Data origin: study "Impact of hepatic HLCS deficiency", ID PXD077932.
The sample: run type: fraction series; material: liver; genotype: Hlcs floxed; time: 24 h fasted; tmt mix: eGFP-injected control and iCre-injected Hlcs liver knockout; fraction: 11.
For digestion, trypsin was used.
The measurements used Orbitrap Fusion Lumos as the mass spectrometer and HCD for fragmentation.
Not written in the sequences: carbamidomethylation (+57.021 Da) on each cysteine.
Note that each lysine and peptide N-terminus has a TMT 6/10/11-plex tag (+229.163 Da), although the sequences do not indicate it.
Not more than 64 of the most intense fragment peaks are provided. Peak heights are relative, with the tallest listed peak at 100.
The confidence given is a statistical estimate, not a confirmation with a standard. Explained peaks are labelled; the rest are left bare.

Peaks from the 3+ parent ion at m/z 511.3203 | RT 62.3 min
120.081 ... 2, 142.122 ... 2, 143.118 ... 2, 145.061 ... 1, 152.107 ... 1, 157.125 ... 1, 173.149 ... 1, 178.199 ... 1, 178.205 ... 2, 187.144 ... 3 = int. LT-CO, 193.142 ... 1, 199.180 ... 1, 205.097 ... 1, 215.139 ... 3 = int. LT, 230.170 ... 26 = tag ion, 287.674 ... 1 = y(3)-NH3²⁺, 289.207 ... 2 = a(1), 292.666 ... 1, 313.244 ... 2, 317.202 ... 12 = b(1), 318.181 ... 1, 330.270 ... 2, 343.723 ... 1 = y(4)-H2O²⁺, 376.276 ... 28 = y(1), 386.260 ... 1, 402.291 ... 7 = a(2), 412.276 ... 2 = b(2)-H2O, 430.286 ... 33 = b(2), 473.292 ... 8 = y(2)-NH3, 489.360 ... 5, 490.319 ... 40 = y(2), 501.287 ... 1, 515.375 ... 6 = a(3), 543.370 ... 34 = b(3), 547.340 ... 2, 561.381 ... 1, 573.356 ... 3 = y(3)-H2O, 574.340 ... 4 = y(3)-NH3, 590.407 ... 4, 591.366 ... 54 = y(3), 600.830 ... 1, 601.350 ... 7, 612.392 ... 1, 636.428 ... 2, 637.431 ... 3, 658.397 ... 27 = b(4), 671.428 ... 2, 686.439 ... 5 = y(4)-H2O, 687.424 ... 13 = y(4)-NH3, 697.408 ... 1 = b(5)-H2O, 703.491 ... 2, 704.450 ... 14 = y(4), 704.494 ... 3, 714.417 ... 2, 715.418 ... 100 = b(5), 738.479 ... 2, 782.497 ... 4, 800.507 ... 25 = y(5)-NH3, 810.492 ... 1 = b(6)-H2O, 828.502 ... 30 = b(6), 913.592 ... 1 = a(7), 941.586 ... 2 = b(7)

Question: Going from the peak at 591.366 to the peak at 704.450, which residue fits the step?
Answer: Observed 113.084, residue mass 113.084, matched to leucine or isoleucine (L/I).

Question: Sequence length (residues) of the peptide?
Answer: Peptide length = 10 residues.

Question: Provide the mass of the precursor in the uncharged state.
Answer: By the relation M = (m/z − 1.00728) × 3, M is 1530.939 Da.

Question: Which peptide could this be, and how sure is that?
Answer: SLIN(+0.98)GILTNK
Confidence: 99%